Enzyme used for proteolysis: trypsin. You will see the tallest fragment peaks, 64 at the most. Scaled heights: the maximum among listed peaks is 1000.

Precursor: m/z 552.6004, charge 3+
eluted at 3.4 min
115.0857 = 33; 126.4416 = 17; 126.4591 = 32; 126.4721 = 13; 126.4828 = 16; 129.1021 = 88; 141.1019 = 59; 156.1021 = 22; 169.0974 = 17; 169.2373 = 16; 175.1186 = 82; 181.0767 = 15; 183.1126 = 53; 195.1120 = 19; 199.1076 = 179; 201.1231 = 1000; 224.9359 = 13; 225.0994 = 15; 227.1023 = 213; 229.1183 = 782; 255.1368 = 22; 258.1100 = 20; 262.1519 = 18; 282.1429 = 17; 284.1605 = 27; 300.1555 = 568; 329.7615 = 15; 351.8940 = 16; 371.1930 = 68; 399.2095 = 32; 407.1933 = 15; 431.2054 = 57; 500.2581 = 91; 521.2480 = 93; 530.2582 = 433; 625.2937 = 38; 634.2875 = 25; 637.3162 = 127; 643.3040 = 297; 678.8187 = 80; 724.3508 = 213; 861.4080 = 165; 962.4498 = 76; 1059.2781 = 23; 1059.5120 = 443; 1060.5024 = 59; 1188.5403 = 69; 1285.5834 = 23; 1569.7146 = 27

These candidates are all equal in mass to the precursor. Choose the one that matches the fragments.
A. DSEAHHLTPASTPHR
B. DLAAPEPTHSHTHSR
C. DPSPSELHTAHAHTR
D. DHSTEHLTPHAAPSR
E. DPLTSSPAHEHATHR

B, which is DLAAPEPTHSHTHSR. Matches (b and y ions) = 1 for A, 17 for B, 1 for C, 2 for D and 1 for E.

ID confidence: firm
Ions assigned:
175.1186	y1
262.1519	y2
399.2095	y3
500.2581	y4
637.3162	y5
724.3508	y6
861.4080	y7
431.2054	y7 2+
962.4498	y8
1059.5120	y9
530.2582	y9 2+
1188.5403	y10
643.3040	y11 2+
678.8187	y12 2+
229.1183	b2
300.1555	b3
371.1930	b4
521.2480	y9-H2O 2+
282.1429	b3-H2O
201.1231	a2
141.1019	AP-CO internal
169.0974	AP internal
199.1076	PT internal
225.0994	HS internal
227.1023	PE internal